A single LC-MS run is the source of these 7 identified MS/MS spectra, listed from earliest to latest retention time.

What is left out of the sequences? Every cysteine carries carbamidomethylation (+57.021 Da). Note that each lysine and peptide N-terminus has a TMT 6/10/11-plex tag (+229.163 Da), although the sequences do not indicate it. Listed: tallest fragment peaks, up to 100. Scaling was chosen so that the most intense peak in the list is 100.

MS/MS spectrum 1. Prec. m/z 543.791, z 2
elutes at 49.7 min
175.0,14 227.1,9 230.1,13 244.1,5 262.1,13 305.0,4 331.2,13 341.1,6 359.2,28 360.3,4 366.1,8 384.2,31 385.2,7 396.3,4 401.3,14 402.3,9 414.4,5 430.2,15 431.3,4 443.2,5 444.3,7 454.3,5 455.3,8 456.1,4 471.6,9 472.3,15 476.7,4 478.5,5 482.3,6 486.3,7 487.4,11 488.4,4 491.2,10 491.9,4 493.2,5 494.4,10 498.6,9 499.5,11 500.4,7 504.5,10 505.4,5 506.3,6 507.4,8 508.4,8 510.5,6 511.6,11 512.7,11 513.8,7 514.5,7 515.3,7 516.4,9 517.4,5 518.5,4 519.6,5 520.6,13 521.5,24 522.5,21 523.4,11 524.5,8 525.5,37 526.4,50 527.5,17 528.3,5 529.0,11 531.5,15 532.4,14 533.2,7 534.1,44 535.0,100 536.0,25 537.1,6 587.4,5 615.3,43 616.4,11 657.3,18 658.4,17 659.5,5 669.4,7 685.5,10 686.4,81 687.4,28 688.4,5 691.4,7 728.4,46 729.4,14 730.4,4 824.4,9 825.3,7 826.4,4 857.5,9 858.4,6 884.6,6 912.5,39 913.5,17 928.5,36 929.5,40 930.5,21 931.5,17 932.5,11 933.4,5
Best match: EAGQAPER [near certain, 99%]
Elemental formula: C42[13C]4H76N13[15N]O16
Theoretical neutral mass: 1085.5668 Da
Matched peaks: [(535.0, "precursor-H2O^2"), (686.4, "b5"), (728.4, "y7"), (615.3, "b4"), (912.5, "b7"), (384.2, "y3-NH3"), (359.2, "b1"), (687.4, "b5+i"), (657.3, "y6"), (913.5, "b7+i"), (472.3, "y4"), (430.2, "b2"), (175.0, "y1"), (729.4, "y7+i"), (401.3, "y3"), (331.2, "a1"), (487.4, "b3"), (616.4, "b4+i"), (669.4, "b5-NH3"), (385.2, "y3-NH3+i"), (454.3, "y4-H2O"), (587.4, "a4"), (360.3, "b1+i"), (488.4, "b3+i"), (431.3, "b2+i")]

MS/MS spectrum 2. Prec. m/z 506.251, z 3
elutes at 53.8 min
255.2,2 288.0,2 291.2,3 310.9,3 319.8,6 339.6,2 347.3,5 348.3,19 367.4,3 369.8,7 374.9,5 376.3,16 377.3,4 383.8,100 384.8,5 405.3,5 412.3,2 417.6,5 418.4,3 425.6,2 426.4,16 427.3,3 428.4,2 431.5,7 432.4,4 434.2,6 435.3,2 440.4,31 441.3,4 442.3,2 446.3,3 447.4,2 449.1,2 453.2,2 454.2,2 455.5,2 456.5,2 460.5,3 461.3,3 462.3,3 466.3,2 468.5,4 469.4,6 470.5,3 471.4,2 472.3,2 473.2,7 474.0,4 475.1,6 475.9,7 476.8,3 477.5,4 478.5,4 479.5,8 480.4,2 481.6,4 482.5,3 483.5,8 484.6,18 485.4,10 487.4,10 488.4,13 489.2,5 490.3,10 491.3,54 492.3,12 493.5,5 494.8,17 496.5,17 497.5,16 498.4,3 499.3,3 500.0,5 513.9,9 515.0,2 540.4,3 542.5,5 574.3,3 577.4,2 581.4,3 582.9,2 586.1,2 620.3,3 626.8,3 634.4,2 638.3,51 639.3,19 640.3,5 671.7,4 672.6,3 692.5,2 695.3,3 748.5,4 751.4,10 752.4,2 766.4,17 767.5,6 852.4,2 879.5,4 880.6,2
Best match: HVDNALM[Oxidation]GSGDR [near certain, 99%]
Elemental formula: C58[13C]4H102N19[15N]O22S
Theoretical neutral mass: 1515.7303 Da
Matched peaks: [(383.8, "b5^2"), (491.3, "y5"), (638.3, "y6"), (440.4, "b6^2"), (348.3, "b4^2"), (639.3, "y6+i"), (766.4, "b5"), (376.3, "y7^2"), (492.3, "y5+i"), (751.4, "y7"), (513.9, "b7^2"), (767.5, "b5+i"), (434.2, "y4"), (347.3, "y3"), (879.5, "b6"), (581.4, "b3"), (752.4, "y7+i"), (466.3, "b2"), (880.6, "b6+i")]

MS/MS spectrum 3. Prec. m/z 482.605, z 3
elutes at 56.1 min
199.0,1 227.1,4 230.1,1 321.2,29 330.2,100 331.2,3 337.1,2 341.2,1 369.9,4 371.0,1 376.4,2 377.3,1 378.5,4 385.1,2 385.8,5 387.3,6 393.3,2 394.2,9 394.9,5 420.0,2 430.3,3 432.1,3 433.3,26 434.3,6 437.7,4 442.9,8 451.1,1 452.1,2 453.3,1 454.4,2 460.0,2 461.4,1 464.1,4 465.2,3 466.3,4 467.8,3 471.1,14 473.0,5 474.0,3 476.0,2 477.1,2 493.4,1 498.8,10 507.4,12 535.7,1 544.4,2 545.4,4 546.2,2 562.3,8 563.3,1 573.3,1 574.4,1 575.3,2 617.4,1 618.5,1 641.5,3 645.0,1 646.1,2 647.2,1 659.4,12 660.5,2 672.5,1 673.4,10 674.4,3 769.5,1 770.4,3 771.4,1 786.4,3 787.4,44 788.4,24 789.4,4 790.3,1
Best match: VTDQNPEGK [near certain, 99%]
Elemental formula: C56[13C]8H106N14[15N]2O21
Theoretical neutral mass: 1444.7928 Da
Matched peaks: [(330.2, "y4^2"), (787.4, "b5"), (321.2, "y4-H2O^2"), (433.3, "y2"), (788.4, "b5+i"), (659.4, "y4"), (507.4, "b7^2"), (673.4, "b4"), (394.2, "b5^2"), (562.3, "y3"), (434.3, "y2+i"), (387.3, "y5^2"), (430.3, "b2"), (674.4, "b4+i"), (770.4, "b5-NH3"), (660.5, "y4+i"), (544.4, "y3-H2O"), (376.4, "y1"), (563.3, "y3+i"), (771.4, "b5-NH3+i")]

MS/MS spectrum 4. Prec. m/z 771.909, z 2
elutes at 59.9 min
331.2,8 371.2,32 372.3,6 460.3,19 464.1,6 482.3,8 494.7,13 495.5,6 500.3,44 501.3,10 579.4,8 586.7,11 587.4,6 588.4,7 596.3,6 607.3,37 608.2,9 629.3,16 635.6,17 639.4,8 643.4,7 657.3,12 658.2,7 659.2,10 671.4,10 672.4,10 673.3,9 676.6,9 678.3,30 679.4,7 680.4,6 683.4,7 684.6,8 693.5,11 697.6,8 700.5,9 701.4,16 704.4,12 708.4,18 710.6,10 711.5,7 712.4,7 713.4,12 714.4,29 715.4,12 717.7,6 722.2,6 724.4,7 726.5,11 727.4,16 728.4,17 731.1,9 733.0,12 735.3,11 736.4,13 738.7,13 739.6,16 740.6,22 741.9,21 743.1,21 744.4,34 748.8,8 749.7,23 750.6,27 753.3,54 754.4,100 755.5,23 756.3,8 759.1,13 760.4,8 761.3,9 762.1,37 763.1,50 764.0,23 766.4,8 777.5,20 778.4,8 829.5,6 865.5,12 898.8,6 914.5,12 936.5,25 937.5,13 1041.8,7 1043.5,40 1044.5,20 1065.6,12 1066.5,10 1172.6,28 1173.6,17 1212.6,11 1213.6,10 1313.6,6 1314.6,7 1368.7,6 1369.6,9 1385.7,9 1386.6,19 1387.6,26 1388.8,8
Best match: TFEAVHEEPVR [near certain, 99%]
Elemental formula: C66[13C]4H108N17[15N]O21
Theoretical neutral mass: 1541.8041 Da
Matched peaks: [(763.1, "precursor-H2O^2"), (500.3, "y4"), (1043.5, "b7"), (607.3, "b3"), (371.2, "y3"), (678.3, "b4"), (1172.6, "b8"), (936.5, "y8"), (1044.5, "b7+i"), (777.5, "b5"), (460.3, "b2-H2O"), (1173.6, "b8+i"), (629.3, "y5"), (937.5, "y8+i"), (865.5, "y7"), (914.5, "b6"), (1065.6, "y9"), (1212.6, "y10"), (501.3, "y4+i"), (1066.5, "y9+i"), (1213.6, "y10+i"), (608.2, "b3+i"), (331.2, "b1"), (482.3, "y4-H2O"), (766.4, "y6"), (778.4, "b5+i"), (579.4, "a3"), (679.4, "b4+i"), (372.3, "y3+i"), (1368.7, "b10")]

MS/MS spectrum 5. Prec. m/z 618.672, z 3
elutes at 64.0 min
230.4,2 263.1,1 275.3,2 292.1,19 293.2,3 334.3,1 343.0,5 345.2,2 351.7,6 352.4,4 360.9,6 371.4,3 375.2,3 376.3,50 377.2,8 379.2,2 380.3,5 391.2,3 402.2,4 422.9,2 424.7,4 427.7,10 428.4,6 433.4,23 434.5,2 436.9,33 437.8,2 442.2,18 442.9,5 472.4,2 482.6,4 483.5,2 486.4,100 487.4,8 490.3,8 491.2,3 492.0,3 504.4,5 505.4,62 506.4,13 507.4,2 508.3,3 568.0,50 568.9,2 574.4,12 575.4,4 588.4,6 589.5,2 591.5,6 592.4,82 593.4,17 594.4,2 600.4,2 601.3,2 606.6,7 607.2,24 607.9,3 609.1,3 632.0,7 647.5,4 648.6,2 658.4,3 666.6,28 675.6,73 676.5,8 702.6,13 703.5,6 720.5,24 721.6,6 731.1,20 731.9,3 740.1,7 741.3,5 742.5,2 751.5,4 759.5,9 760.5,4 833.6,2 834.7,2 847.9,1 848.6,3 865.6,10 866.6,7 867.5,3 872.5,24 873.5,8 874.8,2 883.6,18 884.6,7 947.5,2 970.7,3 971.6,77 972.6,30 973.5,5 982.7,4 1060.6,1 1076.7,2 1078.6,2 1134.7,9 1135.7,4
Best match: NQADTLVYQSEK [near certain, 99%]
Elemental formula: C75[13C]8H134N18[15N]2O27
Theoretical neutral mass: 1852.9936 Da
Matched peaks: [(486.4, "b7^2"), (592.4, "y3"), (971.6, "b7"), (675.6, "b10^2"), (505.4, "y2"), (376.3, "y1"), (568.0, "b8^2"), (436.9, "b6^2"), (972.6, "b7+i"), (666.6, "b10-H2O^2"), (872.5, "b6"), (720.5, "y4"), (731.1, "b11-H2O^2"), (442.2, "y5^2"), (883.6, "y5"), (593.4, "y3+i"), (506.4, "y2+i"), (574.4, "y3-H2O"), (865.6, "y5-H2O"), (427.7, "b6-H2O^2"), (1134.7, "b8"), (759.5, "b5"), (873.5, "b6+i"), (377.2, "y1+i"), (884.6, "y5+i"), (632.0, "b9^2"), (721.6, "y4+i"), (1135.7, "b8+i"), (982.7, "y6"), (760.5, "b5+i"), (658.4, "b4"), (492.0, "y6^2"), (472.4, "b2")]

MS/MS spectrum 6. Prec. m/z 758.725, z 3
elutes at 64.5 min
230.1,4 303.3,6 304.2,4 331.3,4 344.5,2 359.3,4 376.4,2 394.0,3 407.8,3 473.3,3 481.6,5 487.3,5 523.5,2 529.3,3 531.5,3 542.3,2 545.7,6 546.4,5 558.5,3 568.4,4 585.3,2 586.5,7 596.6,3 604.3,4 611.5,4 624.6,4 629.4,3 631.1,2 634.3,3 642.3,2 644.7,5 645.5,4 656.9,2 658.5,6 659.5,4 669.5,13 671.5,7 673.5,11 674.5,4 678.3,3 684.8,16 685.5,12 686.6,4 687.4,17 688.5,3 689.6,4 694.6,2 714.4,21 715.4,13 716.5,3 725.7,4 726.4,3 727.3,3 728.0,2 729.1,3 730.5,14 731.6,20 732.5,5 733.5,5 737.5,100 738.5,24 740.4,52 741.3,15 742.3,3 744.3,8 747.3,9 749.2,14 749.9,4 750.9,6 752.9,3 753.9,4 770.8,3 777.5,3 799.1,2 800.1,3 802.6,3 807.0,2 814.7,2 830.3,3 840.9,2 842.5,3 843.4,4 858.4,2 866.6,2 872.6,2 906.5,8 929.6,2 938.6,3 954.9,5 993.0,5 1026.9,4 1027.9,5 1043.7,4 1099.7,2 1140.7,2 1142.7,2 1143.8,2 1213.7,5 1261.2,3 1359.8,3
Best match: KQVFEYDEVM[Oxidation]NNQR [near certain, 99%]
Elemental formula: C93[13C]8H158N24[15N]2O31S
Theoretical neutral mass: 2273.1516 Da
Matched peaks: [(740.4, "b8-H2O^2"), (687.4, "a2"), (684.8, "b7^2"), (749.2, "b8^2"), (906.5, "y7"), (303.3, "y2"), (678.3, "y5"), (777.5, "y6"), (814.7, "b3")]

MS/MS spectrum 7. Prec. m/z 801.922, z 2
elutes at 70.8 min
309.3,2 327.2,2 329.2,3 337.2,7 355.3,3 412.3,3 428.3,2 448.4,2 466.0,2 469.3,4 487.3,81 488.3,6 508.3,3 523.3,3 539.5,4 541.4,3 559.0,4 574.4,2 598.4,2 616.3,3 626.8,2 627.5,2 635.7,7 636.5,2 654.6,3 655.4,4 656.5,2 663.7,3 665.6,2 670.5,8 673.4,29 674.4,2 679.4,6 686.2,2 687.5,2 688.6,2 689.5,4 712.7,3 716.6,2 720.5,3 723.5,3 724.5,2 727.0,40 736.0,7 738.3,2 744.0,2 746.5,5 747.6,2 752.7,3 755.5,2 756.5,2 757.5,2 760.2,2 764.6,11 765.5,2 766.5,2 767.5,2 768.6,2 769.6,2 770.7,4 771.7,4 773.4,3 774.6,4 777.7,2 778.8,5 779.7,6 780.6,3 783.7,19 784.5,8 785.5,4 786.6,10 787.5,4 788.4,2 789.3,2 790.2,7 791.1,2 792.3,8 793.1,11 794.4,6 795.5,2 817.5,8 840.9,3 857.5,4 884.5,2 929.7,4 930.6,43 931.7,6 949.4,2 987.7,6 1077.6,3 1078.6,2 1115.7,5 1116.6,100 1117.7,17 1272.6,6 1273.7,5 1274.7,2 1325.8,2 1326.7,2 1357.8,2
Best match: AM[Oxidation]LGQAIGEPGSLGG [near certain, 99%]
Elemental formula: C65[13C]4H116N17[15N]O23S
Theoretical neutral mass: 1601.8286 Da
Matched peaks: [(1116.6, "b9"), (487.3, "y6"), (930.6, "b7"), (673.4, "y8"), (1117.7, "b9+i"), (793.1, "precursor-H2O^2"), (786.6, "y9"), (817.5, "b6"), (488.3, "y6+i"), (931.7, "b7+i"), (987.7, "b8"), (746.5, "b5"), (655.4, "y8-H2O"), (857.5, "y10"), (787.5, "y9+i"), (469.3, "y6-H2O"), (616.3, "y7"), (1357.8, "b12"), (674.4, "y8+i"), (747.6, "b5+i"), (656.5, "y8-H2O+i")]

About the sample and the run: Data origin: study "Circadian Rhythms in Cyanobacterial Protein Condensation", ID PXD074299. Sample organism: Synechococcus elongatus PCC 7942 = FACHB-805. Pellet and supernatant proteins chloroform-methanol extracted, trypsin digested, TMT labelled and fractionated; nano C18 Reprosil column, 180 min ACN gradient, Orbitrap Fusion Lumos DDA top20 HCD. Sample details: strain: PCC 7942; time: dawn; extract: insoluble pellet fraction. The protein sample was treated with trypsin for digestion. Fragmentation by CID; spectra measured on Orbitrap Fusion Lumos. Fragment m/z values are accurate only to about 0.5.